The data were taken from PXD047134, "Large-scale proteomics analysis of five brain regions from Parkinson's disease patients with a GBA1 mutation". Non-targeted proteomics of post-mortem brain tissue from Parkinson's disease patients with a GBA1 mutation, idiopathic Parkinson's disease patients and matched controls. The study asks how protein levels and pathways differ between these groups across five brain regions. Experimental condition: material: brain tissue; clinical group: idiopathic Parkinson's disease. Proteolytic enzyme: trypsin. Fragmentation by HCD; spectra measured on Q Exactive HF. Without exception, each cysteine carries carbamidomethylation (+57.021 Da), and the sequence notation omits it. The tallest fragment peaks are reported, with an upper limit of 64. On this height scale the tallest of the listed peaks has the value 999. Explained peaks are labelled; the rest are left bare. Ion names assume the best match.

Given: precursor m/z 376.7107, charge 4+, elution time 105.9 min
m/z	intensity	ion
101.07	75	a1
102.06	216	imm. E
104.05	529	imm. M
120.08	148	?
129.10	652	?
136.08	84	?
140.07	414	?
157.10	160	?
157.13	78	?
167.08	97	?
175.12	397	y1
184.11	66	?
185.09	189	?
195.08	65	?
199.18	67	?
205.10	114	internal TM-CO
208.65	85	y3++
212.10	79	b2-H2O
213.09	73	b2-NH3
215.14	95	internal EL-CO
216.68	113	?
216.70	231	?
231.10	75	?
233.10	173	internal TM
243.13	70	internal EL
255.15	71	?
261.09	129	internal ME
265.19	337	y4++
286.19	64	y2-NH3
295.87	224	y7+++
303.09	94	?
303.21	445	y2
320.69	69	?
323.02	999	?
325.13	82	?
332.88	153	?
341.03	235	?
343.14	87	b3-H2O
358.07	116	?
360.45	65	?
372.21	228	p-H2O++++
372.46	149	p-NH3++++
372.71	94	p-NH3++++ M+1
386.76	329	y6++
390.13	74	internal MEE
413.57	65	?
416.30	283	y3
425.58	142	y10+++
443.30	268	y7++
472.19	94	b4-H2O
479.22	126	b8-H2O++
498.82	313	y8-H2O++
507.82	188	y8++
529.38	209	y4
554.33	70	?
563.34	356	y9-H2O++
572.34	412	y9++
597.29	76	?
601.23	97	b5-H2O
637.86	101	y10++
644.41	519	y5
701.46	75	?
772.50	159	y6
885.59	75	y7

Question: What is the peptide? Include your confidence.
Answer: QTMEELKDLLKR (99%)

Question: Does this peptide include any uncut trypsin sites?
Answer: 2, located after K7 and K11.

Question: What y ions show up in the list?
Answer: y1, y2, y3, y4, y5, y6, y7, y8, y9 and y10.

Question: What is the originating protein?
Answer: Hepatocyte growth factor-regulated tyrosine kinase substrate (HGS, O14964), residues 87 to 98.

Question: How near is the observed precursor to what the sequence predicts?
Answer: The error is +0.7 ppm, given a calculated m/z of 376.7104.